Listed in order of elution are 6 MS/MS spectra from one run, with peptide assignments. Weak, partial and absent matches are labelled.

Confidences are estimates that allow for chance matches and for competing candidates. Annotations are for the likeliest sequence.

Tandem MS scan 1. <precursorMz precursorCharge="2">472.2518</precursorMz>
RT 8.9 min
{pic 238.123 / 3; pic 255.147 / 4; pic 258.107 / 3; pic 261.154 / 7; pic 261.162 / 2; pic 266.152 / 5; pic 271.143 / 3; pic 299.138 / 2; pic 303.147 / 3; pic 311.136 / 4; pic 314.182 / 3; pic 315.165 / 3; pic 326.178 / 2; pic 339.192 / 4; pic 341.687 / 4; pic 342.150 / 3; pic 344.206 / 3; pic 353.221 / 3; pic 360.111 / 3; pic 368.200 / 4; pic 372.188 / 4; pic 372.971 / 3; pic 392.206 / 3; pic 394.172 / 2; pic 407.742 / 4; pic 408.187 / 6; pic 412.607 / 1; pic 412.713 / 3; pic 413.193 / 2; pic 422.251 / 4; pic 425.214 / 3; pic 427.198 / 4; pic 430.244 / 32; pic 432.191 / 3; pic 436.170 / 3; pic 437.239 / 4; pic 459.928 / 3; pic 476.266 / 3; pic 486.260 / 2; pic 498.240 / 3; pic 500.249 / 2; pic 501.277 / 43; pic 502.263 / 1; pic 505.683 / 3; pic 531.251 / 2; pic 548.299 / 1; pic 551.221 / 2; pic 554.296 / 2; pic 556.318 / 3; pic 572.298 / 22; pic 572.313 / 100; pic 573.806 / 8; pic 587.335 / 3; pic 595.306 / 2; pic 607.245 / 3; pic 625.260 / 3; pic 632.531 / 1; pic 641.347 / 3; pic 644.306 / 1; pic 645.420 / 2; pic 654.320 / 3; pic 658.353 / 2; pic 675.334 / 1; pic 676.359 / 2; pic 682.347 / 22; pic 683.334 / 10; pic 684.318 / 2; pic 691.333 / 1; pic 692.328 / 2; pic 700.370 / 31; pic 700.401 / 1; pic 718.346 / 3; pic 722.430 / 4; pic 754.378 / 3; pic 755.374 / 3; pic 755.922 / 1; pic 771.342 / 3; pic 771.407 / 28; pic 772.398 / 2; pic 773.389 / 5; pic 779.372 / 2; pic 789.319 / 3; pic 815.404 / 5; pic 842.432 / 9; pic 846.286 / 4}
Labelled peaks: y6 at 572.313 | y5 at 501.277 | y4 at 430.244 | y7 at 700.370 | y8 at 771.407 | y7-NH3 at 683.334 | y9 at 842.432 | y7-H2O^2+ at 341.687 | y2-NH3 at 255.147 | b4 at 372.188 | y8-NH3 at 754.378 | b8-H2O at 654.320 | b5-H2O at 425.214 | y6-H2O at 554.296 | y3-NH3 at 326.178
Best candidate: TAAQAASAPR
Probability: 0.99

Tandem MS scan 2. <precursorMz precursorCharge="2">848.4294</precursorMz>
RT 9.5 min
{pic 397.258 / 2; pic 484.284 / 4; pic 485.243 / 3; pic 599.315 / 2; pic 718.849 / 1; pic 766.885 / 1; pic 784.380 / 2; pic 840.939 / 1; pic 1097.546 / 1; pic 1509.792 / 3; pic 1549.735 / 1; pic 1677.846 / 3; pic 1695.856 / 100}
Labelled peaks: p at 1695.856 | y4 at 484.284 | y14 at 1509.792 | b5 at 485.243 | y3 at 397.258 | y5 at 599.315 | b11 at 1097.546 | b14^2+ at 718.849 | b15 at 1549.735
Best candidate: ADAARPPPPSHN[+0.9840]SHLK
Probability: 0.90

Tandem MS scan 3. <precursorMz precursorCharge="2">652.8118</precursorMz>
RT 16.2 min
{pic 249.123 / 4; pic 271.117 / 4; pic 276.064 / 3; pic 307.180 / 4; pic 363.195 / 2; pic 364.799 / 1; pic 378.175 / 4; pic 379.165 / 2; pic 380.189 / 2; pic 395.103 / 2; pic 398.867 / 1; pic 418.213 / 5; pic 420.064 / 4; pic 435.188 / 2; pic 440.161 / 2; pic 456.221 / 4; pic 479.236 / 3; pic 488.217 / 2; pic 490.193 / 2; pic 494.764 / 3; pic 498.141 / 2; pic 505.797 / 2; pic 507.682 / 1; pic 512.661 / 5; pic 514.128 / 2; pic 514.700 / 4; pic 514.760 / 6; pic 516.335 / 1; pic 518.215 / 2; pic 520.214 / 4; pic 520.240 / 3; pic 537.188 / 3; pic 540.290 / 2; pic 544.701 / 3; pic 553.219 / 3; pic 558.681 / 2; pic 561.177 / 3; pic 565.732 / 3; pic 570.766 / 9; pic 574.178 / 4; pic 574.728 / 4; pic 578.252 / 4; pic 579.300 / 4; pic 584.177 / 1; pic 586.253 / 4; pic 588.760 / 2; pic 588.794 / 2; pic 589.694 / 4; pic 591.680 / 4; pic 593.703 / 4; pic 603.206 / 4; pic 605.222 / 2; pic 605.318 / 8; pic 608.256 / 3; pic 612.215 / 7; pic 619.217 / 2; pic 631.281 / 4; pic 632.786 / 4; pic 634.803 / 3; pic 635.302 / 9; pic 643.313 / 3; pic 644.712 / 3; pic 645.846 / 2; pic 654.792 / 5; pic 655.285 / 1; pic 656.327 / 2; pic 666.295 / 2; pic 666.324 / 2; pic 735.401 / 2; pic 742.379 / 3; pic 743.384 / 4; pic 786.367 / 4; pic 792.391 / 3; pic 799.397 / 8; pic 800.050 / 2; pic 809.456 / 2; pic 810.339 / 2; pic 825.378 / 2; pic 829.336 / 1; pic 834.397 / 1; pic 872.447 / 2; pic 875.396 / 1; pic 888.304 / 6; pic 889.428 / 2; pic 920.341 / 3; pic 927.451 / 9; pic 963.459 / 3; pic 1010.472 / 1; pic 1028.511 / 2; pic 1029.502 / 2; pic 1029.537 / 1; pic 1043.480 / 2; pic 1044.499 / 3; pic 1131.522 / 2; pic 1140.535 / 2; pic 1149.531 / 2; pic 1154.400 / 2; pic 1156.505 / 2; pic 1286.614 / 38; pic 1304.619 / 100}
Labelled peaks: p at 1304.619 | y9 at 927.451 | y7 at 799.397 | y5 at 605.318 | y10^2+ at 514.760 | a2 at 249.123 | y11-H2O^2+ at 579.300 | y6 at 742.379 | b10 at 1043.480 | y3 at 363.195 | b4 at 435.188 | b5-H2O at 488.217 | y10 at 1028.511 | b8 at 829.336
Best candidate: Q[+0.9840]FTGAGHELTSR
Probability: 0.80
Next best: another sequence or form, probability 0.20

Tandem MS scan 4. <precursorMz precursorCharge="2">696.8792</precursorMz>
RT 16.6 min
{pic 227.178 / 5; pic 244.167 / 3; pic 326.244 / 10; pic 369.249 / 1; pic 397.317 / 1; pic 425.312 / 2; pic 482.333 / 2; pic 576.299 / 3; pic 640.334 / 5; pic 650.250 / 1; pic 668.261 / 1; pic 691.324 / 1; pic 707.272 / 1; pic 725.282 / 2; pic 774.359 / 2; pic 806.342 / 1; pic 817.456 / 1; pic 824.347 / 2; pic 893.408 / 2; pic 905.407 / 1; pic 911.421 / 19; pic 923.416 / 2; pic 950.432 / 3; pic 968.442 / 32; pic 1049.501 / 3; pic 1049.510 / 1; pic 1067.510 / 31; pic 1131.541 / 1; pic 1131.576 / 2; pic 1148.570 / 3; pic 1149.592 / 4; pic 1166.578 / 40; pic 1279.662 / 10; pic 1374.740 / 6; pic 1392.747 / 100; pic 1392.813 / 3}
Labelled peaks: p at 1392.747 | y12 at 1166.578 | y10 at 968.442 | y11 at 1067.510 | y9 at 911.421 | y13 at 1279.662 | b3 at 326.244 | y13^2+ at 640.334 | b2 at 227.178 | b12 at 1149.592 | y11-H2O at 1049.501 | y6 at 576.299 | y2 at 244.167 | y10-H2O at 950.432 | y12-H2O at 1148.570 | y9-H2O at 893.408 | b12-H2O at 1131.576 | b4 at 425.312 | y8 at 774.359 | b5 at 482.333 | a4 at 397.317 | y7 at 691.324 | b8 at 817.456 | IVVG internal at 369.249
Best candidate: IIVVGHT[-18.0106]DTSGSPK
Probability: 0.85
Next best: another sequence or form, probability 0.15

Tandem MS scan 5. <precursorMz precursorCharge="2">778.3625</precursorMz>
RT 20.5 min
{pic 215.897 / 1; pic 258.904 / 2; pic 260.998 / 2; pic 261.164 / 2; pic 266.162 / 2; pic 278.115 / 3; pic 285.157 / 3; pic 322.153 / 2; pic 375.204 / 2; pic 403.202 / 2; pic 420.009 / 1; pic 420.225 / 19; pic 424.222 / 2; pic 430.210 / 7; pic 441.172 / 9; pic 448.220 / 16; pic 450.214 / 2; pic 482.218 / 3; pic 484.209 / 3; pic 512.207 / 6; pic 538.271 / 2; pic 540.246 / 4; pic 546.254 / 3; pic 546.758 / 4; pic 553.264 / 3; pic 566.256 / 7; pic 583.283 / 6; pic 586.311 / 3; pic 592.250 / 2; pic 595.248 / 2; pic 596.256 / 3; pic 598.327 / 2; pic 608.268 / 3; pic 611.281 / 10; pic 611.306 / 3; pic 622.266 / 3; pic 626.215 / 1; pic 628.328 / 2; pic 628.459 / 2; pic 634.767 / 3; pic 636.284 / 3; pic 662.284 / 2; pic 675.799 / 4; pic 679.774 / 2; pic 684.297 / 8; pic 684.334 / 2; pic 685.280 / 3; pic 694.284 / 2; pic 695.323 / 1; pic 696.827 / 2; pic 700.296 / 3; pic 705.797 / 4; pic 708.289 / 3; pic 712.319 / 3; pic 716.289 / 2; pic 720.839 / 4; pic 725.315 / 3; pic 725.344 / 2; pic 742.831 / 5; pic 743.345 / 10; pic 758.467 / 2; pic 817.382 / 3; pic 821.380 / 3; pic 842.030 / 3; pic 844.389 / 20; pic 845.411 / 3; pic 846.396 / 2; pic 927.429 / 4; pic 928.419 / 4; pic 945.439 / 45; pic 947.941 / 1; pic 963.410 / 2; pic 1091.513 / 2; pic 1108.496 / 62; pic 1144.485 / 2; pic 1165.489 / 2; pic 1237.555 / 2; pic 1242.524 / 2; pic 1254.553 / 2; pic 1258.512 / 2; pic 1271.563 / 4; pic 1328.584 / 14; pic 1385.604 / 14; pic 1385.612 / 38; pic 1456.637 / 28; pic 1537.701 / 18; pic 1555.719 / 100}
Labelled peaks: p at 1555.719 | y10 at 1108.496 | y9 at 945.439 | y13 at 1385.612 | y14 at 1456.637 | y8 at 844.389 | a5 at 420.225 | b5 at 448.220 | y12 at 1328.584 | y7 at 743.345 | b6 at 611.281 | GGYY internal at 441.172 | y13-H2O^2+ at 684.297 | b5-H2O at 430.210 | a6 at 583.283 | y10-NH3^2+ isotope at 546.758 | y11 at 1271.563 | y9-H2O at 927.429 | b9 at 928.419 | y10-NH3^2+ at 546.254 | b7 at 712.319 | b4 at 285.157 | y11^2+ at 636.284 | GGY internal at 278.115 | a7 at 684.334 | y2-H2O at 266.162 | b13-H2O at 1254.553 | y6 at 628.328 | y4 at 424.222 | y7-H2O at 725.344
Best candidate: VAGGYYTTDGFS[-18.0106]AHK
Probability: 0.30
Next best: VAGGYYTTD[-18.0106]GFSAHK, probability 0.05; another sequence or form, probability 0.65
Too few site-determining ions to place the modification firmly.

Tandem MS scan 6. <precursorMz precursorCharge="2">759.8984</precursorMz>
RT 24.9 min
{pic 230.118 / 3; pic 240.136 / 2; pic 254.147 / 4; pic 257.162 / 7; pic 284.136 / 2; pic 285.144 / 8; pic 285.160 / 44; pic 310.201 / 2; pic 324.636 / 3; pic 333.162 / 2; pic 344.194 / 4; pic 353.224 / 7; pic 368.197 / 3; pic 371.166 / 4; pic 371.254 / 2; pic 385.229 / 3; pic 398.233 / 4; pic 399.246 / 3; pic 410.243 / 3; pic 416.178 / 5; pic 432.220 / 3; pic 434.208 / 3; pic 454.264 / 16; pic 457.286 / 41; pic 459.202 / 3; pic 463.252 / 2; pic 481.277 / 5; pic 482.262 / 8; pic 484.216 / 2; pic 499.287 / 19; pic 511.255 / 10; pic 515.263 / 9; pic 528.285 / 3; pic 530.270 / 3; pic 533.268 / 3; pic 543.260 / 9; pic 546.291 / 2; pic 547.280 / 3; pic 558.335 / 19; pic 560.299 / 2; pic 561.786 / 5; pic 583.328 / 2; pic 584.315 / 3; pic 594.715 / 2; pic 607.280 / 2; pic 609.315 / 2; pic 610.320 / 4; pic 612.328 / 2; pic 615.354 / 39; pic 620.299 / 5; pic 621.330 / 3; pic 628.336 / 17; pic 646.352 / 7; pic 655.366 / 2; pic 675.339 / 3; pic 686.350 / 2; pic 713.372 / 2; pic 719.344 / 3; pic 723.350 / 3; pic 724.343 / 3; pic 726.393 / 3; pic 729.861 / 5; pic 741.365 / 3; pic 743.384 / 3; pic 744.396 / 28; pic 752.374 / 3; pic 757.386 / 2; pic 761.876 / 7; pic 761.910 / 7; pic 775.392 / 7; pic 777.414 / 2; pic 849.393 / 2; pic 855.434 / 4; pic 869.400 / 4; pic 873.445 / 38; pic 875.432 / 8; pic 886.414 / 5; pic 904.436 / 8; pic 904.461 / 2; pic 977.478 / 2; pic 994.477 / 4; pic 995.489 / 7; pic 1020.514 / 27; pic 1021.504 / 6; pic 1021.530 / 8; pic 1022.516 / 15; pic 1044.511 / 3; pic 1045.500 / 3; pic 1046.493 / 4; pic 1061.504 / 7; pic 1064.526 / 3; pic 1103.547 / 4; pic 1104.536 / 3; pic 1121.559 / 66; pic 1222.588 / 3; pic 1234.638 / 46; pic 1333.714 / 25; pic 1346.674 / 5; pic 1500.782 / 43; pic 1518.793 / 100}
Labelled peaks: p at 1518.793 | y9 at 1121.559 | y10 at 1234.638 | b3 at 285.160 | y3 at 457.286 | y5 at 615.354 | y7 at 873.445 | y6 at 744.396 | y8 at 1020.514 | y11 at 1333.714 | b5 at 499.287 | y4 at 558.335 | b6-H2O at 628.336 | b5-NH3 at 482.262 | b8 at 904.436 | a3 at 257.162 | b6 at 646.352 | b7 at 775.392 | b5-H2O at 481.277 | b8-H2O at 886.414 | y9-H2O at 1103.547 | y7-H2O at 855.434 | b4 at 398.233 | y9-NH3 at 1104.536 | b10-H2O at 1044.511 | y6-H2O at 726.393 | y10-NH3^2+ at 609.315 | b7-H2O at 757.386
Best candidate: ANVLTFEEGTPK[+57.0215]R
Probability: 0.70
Next best: another sequence or form, probability 0.30

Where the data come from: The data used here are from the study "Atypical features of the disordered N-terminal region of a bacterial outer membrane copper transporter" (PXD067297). Sample from Caulobacter vibrioides NA1000. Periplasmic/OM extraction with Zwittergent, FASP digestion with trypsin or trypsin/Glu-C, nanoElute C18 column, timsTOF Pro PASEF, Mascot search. Experimental condition: strain: NA1000; medium: PYE. Peptides were produced with trypsin as the protease. Recorded on timsTOF Pro.